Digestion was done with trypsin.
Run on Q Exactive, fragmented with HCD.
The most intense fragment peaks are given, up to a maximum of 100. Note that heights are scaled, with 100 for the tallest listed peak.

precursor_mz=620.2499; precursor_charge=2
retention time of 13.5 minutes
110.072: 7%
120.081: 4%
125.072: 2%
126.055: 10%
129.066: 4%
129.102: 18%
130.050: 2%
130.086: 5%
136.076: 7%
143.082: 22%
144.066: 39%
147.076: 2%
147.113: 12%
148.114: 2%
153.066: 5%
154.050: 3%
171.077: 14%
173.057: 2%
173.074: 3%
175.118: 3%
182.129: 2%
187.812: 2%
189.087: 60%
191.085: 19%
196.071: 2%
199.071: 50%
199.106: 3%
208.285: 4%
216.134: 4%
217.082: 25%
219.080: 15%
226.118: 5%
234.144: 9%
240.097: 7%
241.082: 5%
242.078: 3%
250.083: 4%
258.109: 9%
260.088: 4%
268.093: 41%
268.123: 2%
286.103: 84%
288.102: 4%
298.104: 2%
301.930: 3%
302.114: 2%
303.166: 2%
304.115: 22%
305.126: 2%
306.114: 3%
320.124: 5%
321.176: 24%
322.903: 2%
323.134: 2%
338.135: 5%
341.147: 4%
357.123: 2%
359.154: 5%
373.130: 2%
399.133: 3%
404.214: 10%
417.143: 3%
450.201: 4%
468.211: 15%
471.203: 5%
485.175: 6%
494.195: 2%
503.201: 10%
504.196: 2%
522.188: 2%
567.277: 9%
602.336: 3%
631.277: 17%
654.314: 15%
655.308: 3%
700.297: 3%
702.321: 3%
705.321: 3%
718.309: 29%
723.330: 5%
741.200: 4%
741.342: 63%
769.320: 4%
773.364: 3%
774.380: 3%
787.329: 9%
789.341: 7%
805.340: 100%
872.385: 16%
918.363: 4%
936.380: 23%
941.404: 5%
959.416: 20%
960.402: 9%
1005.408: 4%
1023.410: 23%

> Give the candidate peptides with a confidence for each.
DTSMSSYM[Oxidation]SSK
Certainty: 99%

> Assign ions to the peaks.
- y1, 147.113
- y2, 234.144
- y3, 321.176
- y4, 468.211
- y5, 631.277
- y6, 718.309
- y7, 805.340
- y8, 936.380
- y9, 1023.410
- b2, 217.082
- b3, 304.115
- b5, 522.188
- y1-H2O, 129.102
- y1-NH3, 130.086
- y2-H2O, 216.134
- y3-H2O, 303.166
- y4-CH4SO, 404.214
- y4-H2O, 450.201
- y5-CH4SO, 567.277
- y6-CH4SO, 654.314
- y6-H2O, 700.297
- y7-CH4SO, 741.342
- y7-H2O, 787.329
- y8-CH4SO, 872.385
- y8-H2O, 918.363
- y9-CH4SO, 959.416
- y9-H2O, 1005.408
- y9-H2O²⁺, 503.201
- b2-H2O, 199.071
- b3-H2O, 286.103
- b4-H2O, 417.143
- a2, 189.087
- a5, 494.195
- internal SM-CO, 191.085
- internal SM, 219.080
- internal SMS-H2O, 288.102
- internal SMS, 306.114
- internal SSY-H2O, 320.124
- internal SSY, 338.135
- Y immonium, 136.076

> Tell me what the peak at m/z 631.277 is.
Identity of m/z 631.277: y5 - the last 5 residues (YMSSK), charge 1+.

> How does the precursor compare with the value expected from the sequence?
Calculation gives m/z 620.2470, hence an error of +4.6 ppm.

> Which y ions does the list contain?
y1, y2, y3, y4, y5, y6, y7, y8 and y9.